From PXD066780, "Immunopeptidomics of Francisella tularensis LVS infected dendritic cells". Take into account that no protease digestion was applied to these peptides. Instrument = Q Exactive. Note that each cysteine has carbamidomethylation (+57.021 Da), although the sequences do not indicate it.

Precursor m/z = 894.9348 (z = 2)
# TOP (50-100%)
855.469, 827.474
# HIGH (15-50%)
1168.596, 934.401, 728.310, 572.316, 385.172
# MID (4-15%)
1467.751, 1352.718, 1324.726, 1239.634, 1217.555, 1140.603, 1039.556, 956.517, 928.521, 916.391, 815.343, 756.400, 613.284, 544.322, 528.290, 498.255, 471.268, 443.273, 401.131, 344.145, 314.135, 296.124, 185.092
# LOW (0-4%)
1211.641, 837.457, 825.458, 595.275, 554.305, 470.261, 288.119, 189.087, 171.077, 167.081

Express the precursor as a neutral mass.
Result 1787.855 Da; calc: (m/z − 1.00728) × 2.

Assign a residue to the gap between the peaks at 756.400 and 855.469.
Difference 99.069, in line with valine (V) (residue mass 99.068).

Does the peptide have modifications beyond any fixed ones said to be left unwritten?
No, nothing to report.

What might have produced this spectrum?
RSQVTPSVPSEALDDST
Conf.: confident
Other candidates: none

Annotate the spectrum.
934.401 y9 | 1217.555 y12 | 471.268 b4 | 572.316 b5 | 756.400 b7 | 855.469 b8 | 1039.556 b10 | 1168.596 b11 | 1239.634 b12 | 1352.718 b13 | 1467.751 b14 | 189.087 y2-H2O | 916.391 y9-H2O | 554.305 b5-H2O | 837.457 b8-H2O | 443.273 a4 | 544.322 a5 | 827.474 a8 | 1140.603 a11 | 1211.641 a12 | 1324.726 a13 | 167.081 internal-PS-H2O | 185.092 internal-PS | 288.119 internal-SEA | 296.124 internal-PSE-H2O | 314.135 internal-PSE | 344.145 internal-LDD | 385.172 internal-PSEA | 498.255 internal-PSEAL | 613.284 internal-PSEALD

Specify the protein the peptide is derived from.
Low-density lipoprotein receptor-related protein 10 (Lrp10, Q7TQH7, Mus musculus), residues 580 to 596; the same sequence is also encoded elsewhere (other genes: 2).

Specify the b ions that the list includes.
b4, b5, b7, b8, b10, b11, b12, b13 and b14.

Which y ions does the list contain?
y9 and y12.

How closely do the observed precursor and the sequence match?
Computed m/z 894.9341, giving +0.7 ppm error.